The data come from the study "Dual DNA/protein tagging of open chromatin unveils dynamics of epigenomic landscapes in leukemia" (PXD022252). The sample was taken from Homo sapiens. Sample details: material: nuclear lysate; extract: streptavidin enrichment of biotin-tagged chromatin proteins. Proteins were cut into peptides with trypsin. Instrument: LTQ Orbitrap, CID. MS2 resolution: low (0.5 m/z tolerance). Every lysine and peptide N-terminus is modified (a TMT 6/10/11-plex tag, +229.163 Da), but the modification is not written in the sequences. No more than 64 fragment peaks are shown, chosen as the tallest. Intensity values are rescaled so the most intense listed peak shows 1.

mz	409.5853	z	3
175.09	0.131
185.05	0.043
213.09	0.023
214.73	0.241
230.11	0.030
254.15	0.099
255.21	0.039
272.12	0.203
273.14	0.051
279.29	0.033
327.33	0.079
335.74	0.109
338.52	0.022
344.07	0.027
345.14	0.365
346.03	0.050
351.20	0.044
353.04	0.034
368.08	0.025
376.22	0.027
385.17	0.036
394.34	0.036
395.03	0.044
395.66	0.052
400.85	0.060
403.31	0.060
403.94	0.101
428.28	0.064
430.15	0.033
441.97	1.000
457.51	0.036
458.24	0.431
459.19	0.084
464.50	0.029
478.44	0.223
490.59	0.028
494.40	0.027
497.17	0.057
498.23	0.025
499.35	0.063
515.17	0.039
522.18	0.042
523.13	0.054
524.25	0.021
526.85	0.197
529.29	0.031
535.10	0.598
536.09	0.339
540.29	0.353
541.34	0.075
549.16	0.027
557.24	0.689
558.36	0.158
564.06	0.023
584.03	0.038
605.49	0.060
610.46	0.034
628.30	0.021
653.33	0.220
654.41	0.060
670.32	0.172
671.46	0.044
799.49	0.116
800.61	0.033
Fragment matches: y1+ +R at 175.09 | y2+ +P at 272.12 | y3+ +R at 428.28 | y3++ at 214.73 | y4+ +E at 557.24 | y6++ +VI at 385.17 | y7++ +L at 441.97 | b1+ +D at 345.14 | b2+ +L at 458.24 | b5+ +VIE at 799.49 | b6++ +R at 478.44 | b7++ +P at 526.85 | y2-H2O+ at 254.15 | y5-NH3+ at 653.33 | a3+ at 529.29 | y5++ or b4++ at 335.74 | y5+ or b4+ at 670.32 | b2+ 13C at 459.19 | y4+ 13C at 558.36 | y5-NH3+ 13C at 654.41 | b5+ 13C at 800.61
Candidate peptides:
1. DLVIERPR - 0.99
Calculated mass: 1225.7346 Da; Precursor error: -0.4 ppm; Explained intensity: 61%; Protein: Protein PRRC2C (PRRC2C, Q9Y520); Organism: Homo sapiens; Stretches of unproven order: V3-I4